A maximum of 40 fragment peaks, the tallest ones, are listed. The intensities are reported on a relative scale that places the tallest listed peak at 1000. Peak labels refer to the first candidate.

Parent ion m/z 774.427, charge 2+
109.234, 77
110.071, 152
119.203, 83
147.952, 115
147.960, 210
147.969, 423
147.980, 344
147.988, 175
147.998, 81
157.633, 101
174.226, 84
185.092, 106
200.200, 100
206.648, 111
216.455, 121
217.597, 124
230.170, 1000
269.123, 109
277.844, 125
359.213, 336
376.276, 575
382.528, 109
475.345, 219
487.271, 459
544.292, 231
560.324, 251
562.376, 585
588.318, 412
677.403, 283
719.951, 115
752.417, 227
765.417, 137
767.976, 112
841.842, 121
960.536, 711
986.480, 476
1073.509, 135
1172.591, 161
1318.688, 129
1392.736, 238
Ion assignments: 376.276 [y1 +K[+229.1629]], 475.345 [y2 +V], 562.376 [y3 +S], 677.403 [y4 +D], 960.536 [y6 +PW], 359.213 [b1 +[+229.1629]-E], 487.271 [b2 +Q], 588.318 [b3 +T], 986.480 [b6 +PWD], 1073.509 [b7 +S], 560.324 [a3], 765.417 [precursor-H2O²⁺], 230.170 [whole tag]
Best hit: [+229.1629]-EQTPWDSVK[+229.1629]
Match probability: 99%
Not ruled out: none
Formula: C64[13C]8H112N14[15N]2O21
Calculated mass: 1546.8397 Da
Intensity explained: 58%
Backbone bonds with an ion: 7 of 8
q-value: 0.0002

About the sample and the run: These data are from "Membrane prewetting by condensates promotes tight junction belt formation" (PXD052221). Species sampled: Canis lupus familiaris. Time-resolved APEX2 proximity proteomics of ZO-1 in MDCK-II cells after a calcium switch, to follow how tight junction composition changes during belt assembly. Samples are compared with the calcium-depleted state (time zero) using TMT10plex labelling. Sample conditions: strain: MDCK-II. Digestion: trypsin. Instrument used: Orbitrap Fusion Lumos.